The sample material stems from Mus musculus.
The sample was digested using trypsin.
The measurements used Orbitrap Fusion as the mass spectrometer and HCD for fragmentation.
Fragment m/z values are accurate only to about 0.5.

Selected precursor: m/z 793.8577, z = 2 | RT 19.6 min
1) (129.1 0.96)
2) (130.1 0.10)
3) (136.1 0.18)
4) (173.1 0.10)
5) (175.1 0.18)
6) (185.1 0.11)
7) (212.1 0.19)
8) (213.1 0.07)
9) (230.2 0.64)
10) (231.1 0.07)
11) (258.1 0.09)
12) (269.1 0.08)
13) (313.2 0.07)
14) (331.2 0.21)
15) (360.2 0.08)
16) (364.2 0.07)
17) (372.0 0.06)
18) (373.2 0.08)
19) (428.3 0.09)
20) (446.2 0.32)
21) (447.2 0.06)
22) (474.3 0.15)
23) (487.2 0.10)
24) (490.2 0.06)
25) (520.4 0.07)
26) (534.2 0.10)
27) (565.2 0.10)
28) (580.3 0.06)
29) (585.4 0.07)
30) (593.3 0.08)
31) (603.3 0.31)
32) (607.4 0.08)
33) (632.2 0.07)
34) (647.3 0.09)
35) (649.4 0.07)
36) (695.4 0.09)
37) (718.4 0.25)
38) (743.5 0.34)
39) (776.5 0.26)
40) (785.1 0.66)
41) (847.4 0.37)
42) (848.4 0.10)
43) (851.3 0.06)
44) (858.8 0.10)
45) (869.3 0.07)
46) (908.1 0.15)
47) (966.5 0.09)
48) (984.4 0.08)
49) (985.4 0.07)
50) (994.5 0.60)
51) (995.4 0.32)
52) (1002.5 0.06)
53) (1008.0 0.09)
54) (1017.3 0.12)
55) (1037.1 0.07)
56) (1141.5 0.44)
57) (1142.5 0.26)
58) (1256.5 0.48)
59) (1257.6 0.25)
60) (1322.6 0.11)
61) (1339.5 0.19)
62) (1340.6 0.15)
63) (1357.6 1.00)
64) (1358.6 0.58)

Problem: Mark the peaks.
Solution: y1 at 175.1 | y3 at 360.2 | y4 at 474.3 | y5 at 603.3 | y6 at 718.4 | y7 at 847.4 | y8 at 994.5 | y9 at 1141.5 | y10 at 1256.5 | y11 at 1357.6 | y12++ at 743.5 | b2 at 230.2 | b3 at 331.2 | b4 at 446.2 | b5 at 593.3 | b7 at 869.3 | b8 at 984.4 | y11-H2O at 1339.5 | b2-H2O at 212.1 | b3-H2O at 313.2 | b4-H2O at 428.3 | b7-H2O at 851.3 | b8-H2O at 966.5 | precursor-H2O++ at 785.1 | b4 isotope at 447.2 | y7 isotope at 848.4 | y8 isotope at 995.4 | y9 isotope at 1142.5 | y10 isotope at 1257.6 | y11 isotope at 1358.6

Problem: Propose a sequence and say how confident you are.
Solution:
- TKTDFFEDENGQR [99%]

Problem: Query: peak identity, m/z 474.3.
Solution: Ion: y4. m/z: 474.3. Corresponds to the last 4 residues (NGQR), charge 1+.

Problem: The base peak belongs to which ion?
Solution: The ion y11 gives the peak at m/z 1357.6; it corresponds to the last 11 residues (TDFFEDENGQR), charge 1+.

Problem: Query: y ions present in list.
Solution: y1, y3, y4, y5, y6, y7, y8, y9, y10, y11 and y12.